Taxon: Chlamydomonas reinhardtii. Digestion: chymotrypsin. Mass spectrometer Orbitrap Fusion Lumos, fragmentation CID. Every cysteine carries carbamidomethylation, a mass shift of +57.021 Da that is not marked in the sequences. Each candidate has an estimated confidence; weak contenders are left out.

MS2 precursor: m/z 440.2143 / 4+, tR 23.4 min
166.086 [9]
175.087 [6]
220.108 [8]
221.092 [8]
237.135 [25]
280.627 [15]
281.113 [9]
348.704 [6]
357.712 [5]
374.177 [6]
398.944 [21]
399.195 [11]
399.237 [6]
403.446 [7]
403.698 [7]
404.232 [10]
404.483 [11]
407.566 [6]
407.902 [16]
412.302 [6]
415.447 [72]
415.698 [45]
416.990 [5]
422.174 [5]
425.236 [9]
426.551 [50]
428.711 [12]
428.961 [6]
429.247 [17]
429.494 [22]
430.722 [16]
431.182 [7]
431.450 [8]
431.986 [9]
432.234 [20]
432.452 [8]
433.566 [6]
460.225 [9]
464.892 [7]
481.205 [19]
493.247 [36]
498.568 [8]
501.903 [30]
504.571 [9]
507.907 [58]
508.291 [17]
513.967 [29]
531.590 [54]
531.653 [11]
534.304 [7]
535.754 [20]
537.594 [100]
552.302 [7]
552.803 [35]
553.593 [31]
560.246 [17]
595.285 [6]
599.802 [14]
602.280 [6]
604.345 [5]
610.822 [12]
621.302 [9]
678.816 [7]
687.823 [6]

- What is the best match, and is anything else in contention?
  VHEDYARAGAKAAHDF
Conf.: 99%
Competing matches: none close

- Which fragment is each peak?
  {"166.086": "y(1)", "237.135": "b(2)", "280.627": "y(5)^2+", "281.113": "y(2)", "415.447": "y(15)^4+", "415.698": "y(15)^4+ isotope", "426.551": "y(12)^3+", "464.892": "y(13)^3+", "481.205": "b(4)", "493.247": "b(14)^3+", "507.907": "y(14)^3+", "531.590": "b(15)^3+", "535.754": "b(10)^2+", "553.593": "y(15)^3+", "560.246": "y(5)", "599.802": "b(11)^2+"}